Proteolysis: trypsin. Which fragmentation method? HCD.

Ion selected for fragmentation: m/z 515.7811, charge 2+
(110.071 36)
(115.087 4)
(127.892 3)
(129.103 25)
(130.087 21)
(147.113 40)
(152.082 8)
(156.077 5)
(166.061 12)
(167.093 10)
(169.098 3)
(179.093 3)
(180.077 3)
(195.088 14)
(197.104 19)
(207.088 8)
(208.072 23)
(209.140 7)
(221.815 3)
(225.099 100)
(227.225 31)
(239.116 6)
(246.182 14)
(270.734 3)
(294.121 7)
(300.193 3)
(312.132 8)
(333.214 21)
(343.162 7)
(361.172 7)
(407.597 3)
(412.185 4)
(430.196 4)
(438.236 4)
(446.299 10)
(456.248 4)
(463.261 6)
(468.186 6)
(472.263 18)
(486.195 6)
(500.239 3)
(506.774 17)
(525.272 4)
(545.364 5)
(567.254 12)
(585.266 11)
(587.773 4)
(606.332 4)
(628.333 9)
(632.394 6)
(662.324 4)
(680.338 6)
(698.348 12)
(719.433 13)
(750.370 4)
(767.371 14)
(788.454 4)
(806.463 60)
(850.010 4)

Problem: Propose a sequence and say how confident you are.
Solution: SHSSSVLSVK
Posterior probability: 99%

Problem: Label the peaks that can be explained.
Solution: 225.099 (b2+), 806.463 (y8+), 147.113 (y1+), 110.071 (H immonium), 129.103 (y1-H2O+), 333.214 (y3+), 130.087 (y1-NH3+), 197.104 (a2+), 472.263 (y9++), 506.774 (parent-H2O++), 246.182 (y2+), 767.371 (b8-H2O+), 719.433 (y7+), 567.254 (b6-H2O+), 698.348 (b7+), 585.266 (b6+), 446.299 (y4+), 207.088 (b2-H2O+), 312.132 (b3+), 361.172 (SSSV internal), 294.121 (b3-H2O+), 486.195 (b5+), 632.394 (y6+), 468.186 (b5-H2O+), 680.338 (b7-H2O+), 463.261 (y9-H2O++), 545.364 (y5+), 788.454 (y8-H2O+), 300.193 (SVL internal)

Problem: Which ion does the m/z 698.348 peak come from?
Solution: m/z: 698.348 | Ion: b7+ | Description: the first 7 residues (SHSSSVL), charge 1+

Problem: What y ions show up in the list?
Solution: y1, y2, y3, y4, y5, y6, y7, y8 and y9.

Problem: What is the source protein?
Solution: Cystic fibrosis transmembrane conductance regulator (abcc4, A0A8M1N2Y9), residues 668 to 677.